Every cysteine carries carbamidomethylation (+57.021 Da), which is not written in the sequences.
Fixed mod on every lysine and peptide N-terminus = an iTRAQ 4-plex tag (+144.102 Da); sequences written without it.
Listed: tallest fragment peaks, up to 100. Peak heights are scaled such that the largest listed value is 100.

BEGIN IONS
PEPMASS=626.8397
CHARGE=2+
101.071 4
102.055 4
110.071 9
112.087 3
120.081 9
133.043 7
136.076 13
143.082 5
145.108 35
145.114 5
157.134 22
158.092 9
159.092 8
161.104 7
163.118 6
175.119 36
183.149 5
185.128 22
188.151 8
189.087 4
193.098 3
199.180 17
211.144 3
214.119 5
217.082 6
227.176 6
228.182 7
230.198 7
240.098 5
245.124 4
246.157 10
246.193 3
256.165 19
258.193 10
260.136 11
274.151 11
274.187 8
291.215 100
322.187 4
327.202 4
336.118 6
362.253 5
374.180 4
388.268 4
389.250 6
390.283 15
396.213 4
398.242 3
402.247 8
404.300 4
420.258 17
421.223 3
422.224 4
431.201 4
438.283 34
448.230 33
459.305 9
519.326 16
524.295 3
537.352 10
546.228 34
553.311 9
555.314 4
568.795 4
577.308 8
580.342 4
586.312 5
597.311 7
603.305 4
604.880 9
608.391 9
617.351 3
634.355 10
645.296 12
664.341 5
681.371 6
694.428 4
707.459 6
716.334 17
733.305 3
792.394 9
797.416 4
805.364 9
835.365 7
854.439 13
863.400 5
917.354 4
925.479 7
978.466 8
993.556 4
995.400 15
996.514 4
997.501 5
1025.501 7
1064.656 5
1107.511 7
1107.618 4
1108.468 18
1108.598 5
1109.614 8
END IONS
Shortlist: {"DGGGDVAFVK": "99%"}
Modifications: only the fixed ones
Elemental formula: C50[13C]6H89N13[15N]2O17
Precursor error: -4.3 ppm
Order not shown by the fragments: none
Fragment assignments: 120.08 is imm. F, 145.11 is intact tag, 260.14 is b1, 274.19 is y1-NH3, 291.22 is y1, 374.18 is b3, 390.28 is y2, 431.20 is b4, 537.35 is y3, 546.23 is b5, 608.39 is y4, 645.30 is b6, 707.46 is y5, 716.33 is b7, 863.40 is b8, 993.56 is y9

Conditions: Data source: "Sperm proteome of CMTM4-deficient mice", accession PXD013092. The sample was obtained from Mus musculus. Sample details: material: sperm; itraq mix: Cmtm4 knockout and wild type. The protease here was trypsin. Which instrument? Q Exactive.